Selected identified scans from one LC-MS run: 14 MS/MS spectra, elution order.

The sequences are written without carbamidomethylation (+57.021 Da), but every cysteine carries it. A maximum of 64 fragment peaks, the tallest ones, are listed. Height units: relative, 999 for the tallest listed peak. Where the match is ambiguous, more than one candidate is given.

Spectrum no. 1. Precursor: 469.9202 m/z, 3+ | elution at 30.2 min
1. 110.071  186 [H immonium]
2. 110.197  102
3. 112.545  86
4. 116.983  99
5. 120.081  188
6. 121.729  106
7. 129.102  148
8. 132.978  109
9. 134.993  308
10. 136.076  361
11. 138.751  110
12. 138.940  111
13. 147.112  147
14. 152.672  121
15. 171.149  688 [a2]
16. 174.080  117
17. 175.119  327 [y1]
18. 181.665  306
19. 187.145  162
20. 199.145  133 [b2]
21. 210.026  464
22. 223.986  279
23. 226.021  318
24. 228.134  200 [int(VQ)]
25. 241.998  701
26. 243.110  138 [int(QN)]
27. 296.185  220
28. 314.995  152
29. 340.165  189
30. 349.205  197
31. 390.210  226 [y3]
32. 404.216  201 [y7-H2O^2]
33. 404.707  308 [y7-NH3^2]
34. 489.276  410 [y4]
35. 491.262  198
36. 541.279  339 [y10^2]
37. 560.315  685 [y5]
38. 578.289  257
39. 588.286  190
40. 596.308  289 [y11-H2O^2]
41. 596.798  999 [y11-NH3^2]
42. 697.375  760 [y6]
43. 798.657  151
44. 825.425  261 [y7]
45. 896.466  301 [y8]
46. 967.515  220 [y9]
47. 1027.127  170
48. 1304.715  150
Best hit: VVQNAAQHAVNTR, 99%

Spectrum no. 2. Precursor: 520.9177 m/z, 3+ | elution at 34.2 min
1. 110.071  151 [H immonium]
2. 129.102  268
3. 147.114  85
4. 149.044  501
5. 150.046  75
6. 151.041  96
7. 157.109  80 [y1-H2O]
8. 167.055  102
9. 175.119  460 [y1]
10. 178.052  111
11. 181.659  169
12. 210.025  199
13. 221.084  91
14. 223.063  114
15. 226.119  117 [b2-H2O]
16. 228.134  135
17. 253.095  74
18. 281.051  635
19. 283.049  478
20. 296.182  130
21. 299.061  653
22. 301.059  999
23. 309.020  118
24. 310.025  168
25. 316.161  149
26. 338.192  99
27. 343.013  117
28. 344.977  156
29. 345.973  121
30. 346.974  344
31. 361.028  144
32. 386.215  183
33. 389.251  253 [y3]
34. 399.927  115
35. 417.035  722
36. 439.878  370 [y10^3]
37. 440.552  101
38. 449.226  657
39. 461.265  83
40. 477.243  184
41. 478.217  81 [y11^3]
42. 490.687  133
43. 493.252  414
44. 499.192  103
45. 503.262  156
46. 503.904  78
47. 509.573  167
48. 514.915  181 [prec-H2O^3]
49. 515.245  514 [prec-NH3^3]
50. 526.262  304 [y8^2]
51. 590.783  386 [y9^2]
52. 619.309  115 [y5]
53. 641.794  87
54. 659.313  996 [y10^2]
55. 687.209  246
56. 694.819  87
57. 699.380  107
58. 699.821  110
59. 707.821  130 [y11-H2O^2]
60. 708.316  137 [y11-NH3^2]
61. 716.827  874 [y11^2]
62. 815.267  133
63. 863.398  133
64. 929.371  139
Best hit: KDHEFERDDLTR, 99%

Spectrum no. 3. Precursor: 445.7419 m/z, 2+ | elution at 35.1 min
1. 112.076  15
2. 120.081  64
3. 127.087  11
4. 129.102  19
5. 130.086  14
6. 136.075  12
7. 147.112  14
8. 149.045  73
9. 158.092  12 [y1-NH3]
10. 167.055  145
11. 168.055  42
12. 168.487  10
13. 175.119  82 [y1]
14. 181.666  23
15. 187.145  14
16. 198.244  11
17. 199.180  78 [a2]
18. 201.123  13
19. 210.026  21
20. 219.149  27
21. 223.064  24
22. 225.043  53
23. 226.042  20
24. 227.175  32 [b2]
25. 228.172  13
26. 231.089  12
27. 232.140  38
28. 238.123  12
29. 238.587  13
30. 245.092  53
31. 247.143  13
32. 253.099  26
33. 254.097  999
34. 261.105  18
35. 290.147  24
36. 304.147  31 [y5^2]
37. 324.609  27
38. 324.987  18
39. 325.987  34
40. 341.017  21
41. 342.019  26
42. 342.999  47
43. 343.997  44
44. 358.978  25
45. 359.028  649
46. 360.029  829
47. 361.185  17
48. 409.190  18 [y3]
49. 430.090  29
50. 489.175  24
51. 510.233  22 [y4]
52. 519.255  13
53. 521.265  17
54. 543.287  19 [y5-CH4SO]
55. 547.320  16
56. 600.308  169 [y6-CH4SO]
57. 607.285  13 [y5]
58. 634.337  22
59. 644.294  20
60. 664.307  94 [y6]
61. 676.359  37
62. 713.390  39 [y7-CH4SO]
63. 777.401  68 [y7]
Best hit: ILGPTSM[Oxidation]R, 90%

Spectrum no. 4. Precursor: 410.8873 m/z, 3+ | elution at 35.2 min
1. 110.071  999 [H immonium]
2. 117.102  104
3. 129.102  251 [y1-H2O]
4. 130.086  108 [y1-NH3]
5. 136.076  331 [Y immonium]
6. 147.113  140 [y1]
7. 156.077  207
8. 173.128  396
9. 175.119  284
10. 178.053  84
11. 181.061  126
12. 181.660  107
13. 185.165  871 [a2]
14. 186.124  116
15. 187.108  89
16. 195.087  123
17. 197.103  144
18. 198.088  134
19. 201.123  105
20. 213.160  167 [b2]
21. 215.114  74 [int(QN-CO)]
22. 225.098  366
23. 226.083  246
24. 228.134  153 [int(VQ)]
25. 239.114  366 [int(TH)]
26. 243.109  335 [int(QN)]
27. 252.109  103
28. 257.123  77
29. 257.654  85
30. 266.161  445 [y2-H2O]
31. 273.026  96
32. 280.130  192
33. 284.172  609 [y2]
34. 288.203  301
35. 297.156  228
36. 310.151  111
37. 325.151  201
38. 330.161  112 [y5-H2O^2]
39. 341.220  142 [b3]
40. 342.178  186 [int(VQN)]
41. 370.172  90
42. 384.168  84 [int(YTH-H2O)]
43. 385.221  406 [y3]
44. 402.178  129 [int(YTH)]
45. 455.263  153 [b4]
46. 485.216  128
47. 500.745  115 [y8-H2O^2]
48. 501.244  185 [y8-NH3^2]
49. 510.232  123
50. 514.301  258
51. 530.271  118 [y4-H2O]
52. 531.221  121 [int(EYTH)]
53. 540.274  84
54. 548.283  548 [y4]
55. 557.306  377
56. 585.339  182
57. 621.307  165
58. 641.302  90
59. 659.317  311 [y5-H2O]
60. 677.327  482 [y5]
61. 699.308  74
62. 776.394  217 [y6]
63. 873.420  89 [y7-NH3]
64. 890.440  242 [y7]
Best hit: LVQNVEYTHK, 99%

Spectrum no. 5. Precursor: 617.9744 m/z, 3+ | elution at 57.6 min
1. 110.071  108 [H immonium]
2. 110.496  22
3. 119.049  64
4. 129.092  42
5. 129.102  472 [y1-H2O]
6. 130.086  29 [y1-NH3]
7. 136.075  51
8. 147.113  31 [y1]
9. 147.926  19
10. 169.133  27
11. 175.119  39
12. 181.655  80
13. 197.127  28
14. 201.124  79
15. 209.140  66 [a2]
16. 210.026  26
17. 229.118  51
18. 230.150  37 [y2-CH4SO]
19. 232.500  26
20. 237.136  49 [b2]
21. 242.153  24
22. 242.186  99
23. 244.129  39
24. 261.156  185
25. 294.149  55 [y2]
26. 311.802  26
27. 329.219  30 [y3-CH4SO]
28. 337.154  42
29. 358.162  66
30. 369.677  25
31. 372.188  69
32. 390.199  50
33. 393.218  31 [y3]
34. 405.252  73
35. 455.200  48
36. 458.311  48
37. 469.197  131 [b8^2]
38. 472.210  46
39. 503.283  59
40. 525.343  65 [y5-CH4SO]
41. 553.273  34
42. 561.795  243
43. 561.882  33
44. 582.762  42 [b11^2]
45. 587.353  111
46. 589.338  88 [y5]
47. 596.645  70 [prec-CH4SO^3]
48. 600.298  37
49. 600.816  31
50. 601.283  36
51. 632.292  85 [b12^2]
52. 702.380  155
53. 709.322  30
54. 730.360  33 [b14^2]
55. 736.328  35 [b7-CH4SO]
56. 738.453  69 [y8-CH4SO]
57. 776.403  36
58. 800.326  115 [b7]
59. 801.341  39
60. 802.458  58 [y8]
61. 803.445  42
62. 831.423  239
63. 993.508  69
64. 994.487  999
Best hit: HVM[Oxidation]SDVDHIGGVPVVM[Oxidation]K, 99%

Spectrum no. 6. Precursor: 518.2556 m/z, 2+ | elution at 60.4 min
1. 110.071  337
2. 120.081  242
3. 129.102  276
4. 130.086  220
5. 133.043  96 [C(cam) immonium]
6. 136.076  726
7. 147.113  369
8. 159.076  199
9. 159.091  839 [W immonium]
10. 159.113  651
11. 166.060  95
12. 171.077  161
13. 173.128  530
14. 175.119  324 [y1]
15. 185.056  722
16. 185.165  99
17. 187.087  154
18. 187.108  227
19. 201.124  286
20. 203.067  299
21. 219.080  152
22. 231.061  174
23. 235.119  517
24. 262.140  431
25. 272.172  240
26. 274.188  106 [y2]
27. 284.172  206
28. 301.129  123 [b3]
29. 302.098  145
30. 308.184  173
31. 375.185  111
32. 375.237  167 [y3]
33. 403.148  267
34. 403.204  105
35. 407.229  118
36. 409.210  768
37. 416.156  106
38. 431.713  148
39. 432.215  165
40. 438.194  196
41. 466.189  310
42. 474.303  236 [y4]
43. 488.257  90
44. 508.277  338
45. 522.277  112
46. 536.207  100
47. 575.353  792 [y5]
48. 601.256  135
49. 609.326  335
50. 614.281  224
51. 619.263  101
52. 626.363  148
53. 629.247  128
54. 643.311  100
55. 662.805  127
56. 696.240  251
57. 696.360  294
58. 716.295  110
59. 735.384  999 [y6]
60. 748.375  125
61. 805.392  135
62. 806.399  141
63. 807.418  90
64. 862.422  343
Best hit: GGWCTVTVR, 99%
Probably mixed in: DDPHACYSTVFDK, charge 3, m/z 518.89; its peaks: y1 147.113; b2 231.061; y2 262.140; y3 409.210; y4 508.277; b5 536.207; y5 609.326; b6 696.240; y6 696.360

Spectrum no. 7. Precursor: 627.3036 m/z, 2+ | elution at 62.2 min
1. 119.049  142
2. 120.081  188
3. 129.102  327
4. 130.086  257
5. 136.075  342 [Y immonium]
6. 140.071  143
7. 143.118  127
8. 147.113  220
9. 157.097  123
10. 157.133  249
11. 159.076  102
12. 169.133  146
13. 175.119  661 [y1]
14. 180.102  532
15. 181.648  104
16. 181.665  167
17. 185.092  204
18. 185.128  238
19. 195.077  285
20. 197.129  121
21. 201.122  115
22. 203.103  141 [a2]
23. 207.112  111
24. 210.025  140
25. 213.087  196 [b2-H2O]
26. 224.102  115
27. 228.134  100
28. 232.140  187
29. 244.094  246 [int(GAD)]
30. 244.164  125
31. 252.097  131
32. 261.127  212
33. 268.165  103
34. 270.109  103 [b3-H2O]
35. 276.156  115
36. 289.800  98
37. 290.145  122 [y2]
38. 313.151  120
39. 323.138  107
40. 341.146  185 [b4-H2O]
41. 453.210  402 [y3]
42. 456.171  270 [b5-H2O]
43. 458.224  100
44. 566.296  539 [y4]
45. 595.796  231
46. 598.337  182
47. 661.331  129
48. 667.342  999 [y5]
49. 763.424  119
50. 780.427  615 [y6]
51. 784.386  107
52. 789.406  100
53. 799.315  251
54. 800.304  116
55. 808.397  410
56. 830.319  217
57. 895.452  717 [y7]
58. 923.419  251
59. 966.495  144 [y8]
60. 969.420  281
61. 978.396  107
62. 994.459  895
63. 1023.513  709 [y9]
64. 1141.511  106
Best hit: ETGADLTLYDR, 99%
Probably mixed in: IM[Oxidation]ADFNVTDGR, charge 2, m/z 627.79; its peaks: y2 232.140; b2 261.127; y6 661.331; y7 808.397; y8 923.419; y9 994.459

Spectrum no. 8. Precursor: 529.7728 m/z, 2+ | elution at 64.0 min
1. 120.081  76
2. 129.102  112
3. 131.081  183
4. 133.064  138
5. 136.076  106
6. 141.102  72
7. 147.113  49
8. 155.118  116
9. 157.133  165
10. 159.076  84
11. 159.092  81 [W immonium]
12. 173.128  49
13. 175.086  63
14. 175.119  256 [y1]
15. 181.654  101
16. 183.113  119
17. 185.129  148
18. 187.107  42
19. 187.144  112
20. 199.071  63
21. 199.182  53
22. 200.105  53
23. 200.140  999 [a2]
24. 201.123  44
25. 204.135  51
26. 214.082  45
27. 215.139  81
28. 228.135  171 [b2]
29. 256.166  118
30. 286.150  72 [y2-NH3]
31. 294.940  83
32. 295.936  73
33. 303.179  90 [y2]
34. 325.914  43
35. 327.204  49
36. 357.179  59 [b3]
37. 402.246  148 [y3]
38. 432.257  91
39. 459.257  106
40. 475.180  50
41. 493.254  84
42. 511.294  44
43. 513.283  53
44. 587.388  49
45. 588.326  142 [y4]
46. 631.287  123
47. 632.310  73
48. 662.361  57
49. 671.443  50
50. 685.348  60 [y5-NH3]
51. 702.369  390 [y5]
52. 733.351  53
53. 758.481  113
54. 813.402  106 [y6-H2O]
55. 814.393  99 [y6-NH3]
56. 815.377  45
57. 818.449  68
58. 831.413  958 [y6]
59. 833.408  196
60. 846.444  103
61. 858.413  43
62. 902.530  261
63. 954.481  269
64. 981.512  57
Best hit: NIENWVQR, 99%

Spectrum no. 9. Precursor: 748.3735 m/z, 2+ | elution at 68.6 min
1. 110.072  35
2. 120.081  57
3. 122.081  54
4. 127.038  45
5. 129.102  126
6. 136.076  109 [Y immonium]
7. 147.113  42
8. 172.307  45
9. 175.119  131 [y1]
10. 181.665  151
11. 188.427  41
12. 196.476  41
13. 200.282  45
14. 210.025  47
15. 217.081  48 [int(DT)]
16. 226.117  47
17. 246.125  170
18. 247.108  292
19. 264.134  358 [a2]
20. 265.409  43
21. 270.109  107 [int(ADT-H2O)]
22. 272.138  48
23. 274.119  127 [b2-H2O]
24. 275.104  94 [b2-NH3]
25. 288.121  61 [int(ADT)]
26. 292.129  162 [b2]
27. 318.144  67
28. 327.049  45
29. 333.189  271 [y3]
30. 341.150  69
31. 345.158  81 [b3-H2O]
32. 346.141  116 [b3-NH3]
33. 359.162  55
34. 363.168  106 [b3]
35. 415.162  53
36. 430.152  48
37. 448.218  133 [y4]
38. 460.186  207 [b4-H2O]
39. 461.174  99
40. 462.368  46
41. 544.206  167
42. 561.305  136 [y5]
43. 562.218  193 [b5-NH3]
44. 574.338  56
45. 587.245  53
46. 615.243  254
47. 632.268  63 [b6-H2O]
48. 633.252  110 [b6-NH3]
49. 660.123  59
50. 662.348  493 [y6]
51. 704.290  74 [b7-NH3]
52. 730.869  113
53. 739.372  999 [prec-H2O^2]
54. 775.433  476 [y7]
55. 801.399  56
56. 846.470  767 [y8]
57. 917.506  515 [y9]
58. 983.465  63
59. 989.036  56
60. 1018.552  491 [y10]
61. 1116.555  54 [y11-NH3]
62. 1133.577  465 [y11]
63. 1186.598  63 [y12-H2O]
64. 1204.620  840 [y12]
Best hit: QYADTAALTLDSAR, 99%

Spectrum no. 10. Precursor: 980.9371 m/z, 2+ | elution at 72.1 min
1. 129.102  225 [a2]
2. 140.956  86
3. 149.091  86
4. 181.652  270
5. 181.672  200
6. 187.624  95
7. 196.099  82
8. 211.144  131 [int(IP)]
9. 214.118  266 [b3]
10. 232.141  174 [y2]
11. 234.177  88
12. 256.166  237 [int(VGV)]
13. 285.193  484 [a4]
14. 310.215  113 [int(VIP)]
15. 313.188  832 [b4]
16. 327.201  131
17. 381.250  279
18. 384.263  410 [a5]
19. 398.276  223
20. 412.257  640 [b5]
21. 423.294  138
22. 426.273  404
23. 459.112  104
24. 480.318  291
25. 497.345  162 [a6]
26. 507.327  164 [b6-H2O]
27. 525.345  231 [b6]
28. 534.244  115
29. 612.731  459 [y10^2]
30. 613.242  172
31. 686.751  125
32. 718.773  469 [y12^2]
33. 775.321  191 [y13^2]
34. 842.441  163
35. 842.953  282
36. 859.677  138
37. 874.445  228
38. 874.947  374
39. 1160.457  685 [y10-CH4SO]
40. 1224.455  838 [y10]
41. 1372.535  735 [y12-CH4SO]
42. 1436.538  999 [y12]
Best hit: GVGVVIPDPCQQCM[Oxidation]GDGR, 90%

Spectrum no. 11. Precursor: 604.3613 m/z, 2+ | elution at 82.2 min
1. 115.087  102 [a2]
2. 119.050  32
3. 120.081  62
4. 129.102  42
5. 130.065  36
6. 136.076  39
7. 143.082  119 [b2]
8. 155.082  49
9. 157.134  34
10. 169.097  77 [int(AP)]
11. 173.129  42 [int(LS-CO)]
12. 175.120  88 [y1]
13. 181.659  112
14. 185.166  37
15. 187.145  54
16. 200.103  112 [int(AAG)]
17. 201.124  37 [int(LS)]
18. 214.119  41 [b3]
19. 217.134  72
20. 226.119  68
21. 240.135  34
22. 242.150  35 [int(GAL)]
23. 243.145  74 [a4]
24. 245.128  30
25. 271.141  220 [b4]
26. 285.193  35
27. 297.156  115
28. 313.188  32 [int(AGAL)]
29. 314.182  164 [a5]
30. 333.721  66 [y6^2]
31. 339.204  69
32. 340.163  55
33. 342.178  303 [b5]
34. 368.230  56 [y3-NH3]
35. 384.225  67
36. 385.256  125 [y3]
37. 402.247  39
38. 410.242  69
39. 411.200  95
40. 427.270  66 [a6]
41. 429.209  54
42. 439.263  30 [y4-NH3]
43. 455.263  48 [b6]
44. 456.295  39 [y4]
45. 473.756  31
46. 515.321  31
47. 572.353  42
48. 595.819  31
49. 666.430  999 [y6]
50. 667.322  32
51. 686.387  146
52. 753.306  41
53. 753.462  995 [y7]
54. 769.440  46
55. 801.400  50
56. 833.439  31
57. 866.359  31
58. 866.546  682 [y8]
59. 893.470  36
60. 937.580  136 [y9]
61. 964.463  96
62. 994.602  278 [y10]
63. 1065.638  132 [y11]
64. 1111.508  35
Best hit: AAAGALSPLAPLR, 99%

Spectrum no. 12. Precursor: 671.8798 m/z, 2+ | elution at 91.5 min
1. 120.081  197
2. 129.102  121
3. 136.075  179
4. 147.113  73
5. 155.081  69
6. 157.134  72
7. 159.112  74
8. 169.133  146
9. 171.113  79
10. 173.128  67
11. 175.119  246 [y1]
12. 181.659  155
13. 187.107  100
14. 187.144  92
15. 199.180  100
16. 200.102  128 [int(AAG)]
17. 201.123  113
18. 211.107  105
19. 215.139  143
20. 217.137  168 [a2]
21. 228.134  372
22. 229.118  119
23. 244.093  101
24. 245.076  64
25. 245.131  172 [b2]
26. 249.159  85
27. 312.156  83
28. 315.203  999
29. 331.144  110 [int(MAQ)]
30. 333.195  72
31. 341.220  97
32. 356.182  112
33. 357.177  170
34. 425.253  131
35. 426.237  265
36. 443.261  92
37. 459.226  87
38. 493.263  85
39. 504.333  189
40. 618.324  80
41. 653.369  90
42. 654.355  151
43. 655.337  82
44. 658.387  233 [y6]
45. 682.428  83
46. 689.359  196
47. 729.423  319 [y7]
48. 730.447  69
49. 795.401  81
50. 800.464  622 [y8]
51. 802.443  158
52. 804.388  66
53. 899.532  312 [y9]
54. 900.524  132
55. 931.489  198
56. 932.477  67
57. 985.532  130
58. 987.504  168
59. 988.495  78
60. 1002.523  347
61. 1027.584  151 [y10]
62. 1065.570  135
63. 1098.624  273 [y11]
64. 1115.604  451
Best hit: LMAQVAAGIEAIR, 99%
Probably mixed in: VQLAELASELNR, charge 2, m/z 671.87; its peaks: b2 228.134; b3 341.220; y6 689.359; y7 802.443; y8 931.489; y9 1002.523; y10 1115.604

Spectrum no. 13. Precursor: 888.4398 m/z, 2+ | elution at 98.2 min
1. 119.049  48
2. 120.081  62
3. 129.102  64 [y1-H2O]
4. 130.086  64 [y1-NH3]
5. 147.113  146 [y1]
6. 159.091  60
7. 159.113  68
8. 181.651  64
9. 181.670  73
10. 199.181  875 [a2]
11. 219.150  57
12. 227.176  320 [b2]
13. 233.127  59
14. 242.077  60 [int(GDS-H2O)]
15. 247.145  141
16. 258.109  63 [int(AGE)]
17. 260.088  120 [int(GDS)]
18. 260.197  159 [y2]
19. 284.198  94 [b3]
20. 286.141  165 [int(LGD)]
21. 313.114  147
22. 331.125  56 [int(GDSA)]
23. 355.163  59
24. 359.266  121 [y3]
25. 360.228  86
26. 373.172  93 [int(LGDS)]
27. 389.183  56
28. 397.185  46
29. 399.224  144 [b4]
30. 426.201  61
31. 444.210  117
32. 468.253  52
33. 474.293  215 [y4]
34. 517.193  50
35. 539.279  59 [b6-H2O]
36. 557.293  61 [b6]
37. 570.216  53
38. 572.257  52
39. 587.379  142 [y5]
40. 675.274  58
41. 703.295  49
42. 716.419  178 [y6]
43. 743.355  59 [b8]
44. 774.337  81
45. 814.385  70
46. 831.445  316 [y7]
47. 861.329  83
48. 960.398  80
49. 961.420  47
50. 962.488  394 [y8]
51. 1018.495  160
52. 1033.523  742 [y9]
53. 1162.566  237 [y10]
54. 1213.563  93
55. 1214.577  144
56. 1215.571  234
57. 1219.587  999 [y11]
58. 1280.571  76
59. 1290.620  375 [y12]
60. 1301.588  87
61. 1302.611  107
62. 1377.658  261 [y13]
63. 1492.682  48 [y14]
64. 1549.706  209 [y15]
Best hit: LLGDSAGEAMDELDVIK, 99%

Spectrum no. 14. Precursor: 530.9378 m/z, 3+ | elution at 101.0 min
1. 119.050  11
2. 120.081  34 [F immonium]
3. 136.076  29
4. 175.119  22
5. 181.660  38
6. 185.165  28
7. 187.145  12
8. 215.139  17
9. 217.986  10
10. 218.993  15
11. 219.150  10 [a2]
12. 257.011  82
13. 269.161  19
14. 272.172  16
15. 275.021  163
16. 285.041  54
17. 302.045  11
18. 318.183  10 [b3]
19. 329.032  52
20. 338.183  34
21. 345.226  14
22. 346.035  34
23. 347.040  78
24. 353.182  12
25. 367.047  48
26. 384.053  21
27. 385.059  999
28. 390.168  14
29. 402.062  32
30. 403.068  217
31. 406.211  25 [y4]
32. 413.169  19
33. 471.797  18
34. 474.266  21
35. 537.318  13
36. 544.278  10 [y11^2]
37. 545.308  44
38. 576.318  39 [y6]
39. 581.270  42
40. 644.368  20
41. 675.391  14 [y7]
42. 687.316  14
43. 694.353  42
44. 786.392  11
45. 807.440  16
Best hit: VFAWPDAEVAVMGAK, 90%
Probably mixed in: LDTLEDVLIQDYR, charge 3, m/z 531.61; its peaks: y1 175.119; y2 338.183; y4 581.270; y5 694.353; b7 786.392; y6 807.440

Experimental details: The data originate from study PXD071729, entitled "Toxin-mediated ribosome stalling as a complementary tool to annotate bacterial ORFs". Source species: Mycobacterium tuberculosis H37Rv. Cultures induced with anhydrotetracycline 36 h, labelled with azidohomoalanine 12 h; newly synthesized proteins captured on alkyne click-chemistry resin, on-column trypsin digestion; label-free LC-MS/MS on Orbitrap Eclipse. The digestion used trypsin. Acquired on Orbitrap Eclipse.